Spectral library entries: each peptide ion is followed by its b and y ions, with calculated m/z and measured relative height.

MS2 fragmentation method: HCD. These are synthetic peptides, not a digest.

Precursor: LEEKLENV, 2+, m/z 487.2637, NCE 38
1) 860.44 (9%) y7
2) 856.44 (4%) b7
3) 742.40 (18%) b6
4) 731.39 (21%) y6
5) 613.36 (27%) b5
6) 602.35 (21%) y5
7) 500.27 (73%) b4
8) 474.26 (6%) y4
9) 372.18 (24%) b3
10) 361.17 (3%) y3
11) 243.13 (100%) b2
12) 232.13 (32%) y2
13) 118.09 (38%) y1

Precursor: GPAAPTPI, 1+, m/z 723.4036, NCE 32
1) 498.29 (7%) y5
2) 495.26 (20%) b6
3) 427.26 (24%) y4
4) 394.21 (6%) b5
5) 330.20 (6%) y3
6) 297.16 (22%) b4
7) 229.15 (100%) y2
8) 226.12 (20%) b3
9) 155.08 (3%) b2

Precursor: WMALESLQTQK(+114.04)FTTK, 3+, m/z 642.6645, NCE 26
1) 1295.70 (6%) y10
2) 1208.66 (4%) y9
3) 1095.58 (20%) y8
4) 967.52 (30%) y7
5) 870.45 (34%) y14 2+
6) 866.47 (13%) y6
7) 831.41 (4%) b7
8) 804.93 (100%) y13 2+
9) 769.41 (22%) y12 2+
10) 738.41 (16%) y5
11) 718.32 (5%) b6
12) 712.87 (17%) y11 2+
13) 648.35 (16%) y10 2+
14) 604.84 (4%) y9 2+
15) 548.29 (7%) y8 2+
16) 502.25 (4%) b4
17) 496.28 (20%) y4
18) 484.26 (8%) y7 2+
19) 433.74 (3%) y6 2+
20) 389.16 (11%) b3
21) 349.21 (10%) y3
22) 318.13 (22%) b2
23) 248.16 (7%) y2
24) 147.11 (7%) y1

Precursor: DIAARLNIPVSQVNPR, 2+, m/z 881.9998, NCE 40
1) 1491.83 (11%) b14
2) 1463.84 (8%) y13
3) 1377.78 (4%) b13
4) 1278.72 (11%) b12
5) 1236.71 (27%) y11
6) 1150.66 (8%) b11
7) 1123.62 (27%) y10
8) 1063.63 (10%) b10
9) 1009.58 (16%) y9
10) 896.49 (100%) y8
11) 867.50 (44%) b8
12) 824.49 (58%) y15 2+
13) 799.44 (6%) y7
14) 767.94 (5%) y14 2+
15) 754.42 (26%) b7
16) 732.43 (5%) y13 2+
17) 700.37 (13%) y6
18) 696.91 (4%) y12 2+
19) 640.38 (4%) b6
20) 613.34 (6%) y5
21) 532.32 (2%) b10 2+
22) 527.29 (24%) b5
23) 485.28 (11%) y4
24) 482.78 (9%) b9 2+
25) 448.75 (2%) y8 2+
26) 434.26 (6%) b8 2+
27) 386.21 (14%) y3
28) 371.19 (17%) b4
29) 300.16 (62%) b3
30) 272.17 (70%) y2
31) 229.12 (73%) b2
32) 175.12 (28%) y1

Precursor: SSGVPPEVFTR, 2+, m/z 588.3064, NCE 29
1) 1001.54 (3%) y9
2) 845.45 (100%) y7
3) 748.40 (11%) y6
4) 651.35 (1%) y5
5) 522.30 (2%) y4
6) 423.24 (84%) y3
7) 374.70 (7%) y6 2+
8) 331.16 (10%) b4
9) 232.09 (18%) b3
10) 175.07 (3%) b2